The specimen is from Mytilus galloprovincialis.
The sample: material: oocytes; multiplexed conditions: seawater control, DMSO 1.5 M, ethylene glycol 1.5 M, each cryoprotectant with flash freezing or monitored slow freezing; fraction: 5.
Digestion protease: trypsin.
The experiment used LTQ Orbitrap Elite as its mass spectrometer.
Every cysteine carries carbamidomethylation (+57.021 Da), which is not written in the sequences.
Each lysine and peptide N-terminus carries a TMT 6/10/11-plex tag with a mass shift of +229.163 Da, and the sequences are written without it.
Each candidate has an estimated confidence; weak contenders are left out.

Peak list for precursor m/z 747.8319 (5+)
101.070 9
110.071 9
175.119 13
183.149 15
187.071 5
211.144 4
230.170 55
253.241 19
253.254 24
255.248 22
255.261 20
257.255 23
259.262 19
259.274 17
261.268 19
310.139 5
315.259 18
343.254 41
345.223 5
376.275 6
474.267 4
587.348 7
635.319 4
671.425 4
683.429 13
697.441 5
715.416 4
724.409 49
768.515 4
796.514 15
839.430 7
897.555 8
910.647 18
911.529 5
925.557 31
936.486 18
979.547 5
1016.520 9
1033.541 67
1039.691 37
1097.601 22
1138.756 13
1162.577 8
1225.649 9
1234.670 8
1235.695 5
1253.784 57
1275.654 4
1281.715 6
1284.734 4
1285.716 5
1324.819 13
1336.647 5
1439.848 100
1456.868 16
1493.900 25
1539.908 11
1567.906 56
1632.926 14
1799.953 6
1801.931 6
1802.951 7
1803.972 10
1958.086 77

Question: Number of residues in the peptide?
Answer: Its length is 27 residues.

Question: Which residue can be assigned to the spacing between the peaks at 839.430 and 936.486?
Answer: The gap comes to 97.056. The residue that fits is proline (P), residue mass 97.053.

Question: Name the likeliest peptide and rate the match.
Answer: {"IPLKEVDADQPLPLDKLEPPDHLEAVR": 0.99}

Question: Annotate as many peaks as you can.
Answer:
ion	m/z
b9	1439.848
y15	1958.086
y9	1033.541
b7	1253.784
b10	1567.906
intact tag	230.170
y6	724.409
b1	343.254
b5	1039.691
int. PLDKLE	925.557
b4	910.647
a1	315.259
y8	936.486
int. PL-CO	183.149
int. PLKEV	796.514
y12	1632.926
y1	175.119
b6	1138.756
int. PLDK	683.429
b8	1324.819
a10	1539.908
y9-NH3	1016.520
immonium H	110.071
immonium Q	101.070
y10	1162.577
y5	587.348
y7	839.430
y3	345.223
y15²⁺	979.547
int. DA	187.071
int. PLKE	697.441
int. PPD	310.139
y4	474.267
int. DKLE	715.416
int. PL	211.144

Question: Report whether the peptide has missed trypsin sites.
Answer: 2, on the C-terminal side of K4 and K16.

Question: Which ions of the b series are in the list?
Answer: b1, b4, b5, b6, b7, b8, b9 and b10.

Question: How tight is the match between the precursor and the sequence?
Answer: Taking 747.8318 as the calculated m/z, the error equals +0.1 ppm.

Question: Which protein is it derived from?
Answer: 45 kDa calcium-binding protein (MGAL_10B057491, A0A8B6DSQ5), residues 24 to 50.